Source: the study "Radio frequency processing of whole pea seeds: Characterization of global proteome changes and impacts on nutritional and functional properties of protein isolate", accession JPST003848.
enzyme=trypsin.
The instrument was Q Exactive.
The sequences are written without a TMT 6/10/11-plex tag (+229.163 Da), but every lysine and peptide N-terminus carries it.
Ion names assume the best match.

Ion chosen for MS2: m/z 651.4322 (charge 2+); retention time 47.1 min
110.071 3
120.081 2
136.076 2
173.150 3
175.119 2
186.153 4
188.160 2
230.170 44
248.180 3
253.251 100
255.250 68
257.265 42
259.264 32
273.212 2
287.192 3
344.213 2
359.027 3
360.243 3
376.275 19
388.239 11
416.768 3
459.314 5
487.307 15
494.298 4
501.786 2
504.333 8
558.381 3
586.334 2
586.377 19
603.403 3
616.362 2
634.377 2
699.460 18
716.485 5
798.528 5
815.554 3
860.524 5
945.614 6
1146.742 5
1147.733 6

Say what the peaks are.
[(230.17, "whole tag"), (287.19, "b1"), (360.24, "a2"), (376.28, "y1"), (388.24, "b2"), (459.31, "a3"), (487.31, "b3"), (504.33, "y2"), (558.38, "a4"), (586.38, "b4"), (603.40, "y3"), (699.46, "b5"), (716.49, "y4"), (798.53, "b6"), (815.55, "y5")]

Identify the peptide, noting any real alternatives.
GTVVLVQK
Confidence: confident
Not ruled out: none

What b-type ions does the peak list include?
b1, b2, b3, b4, b5 and b6.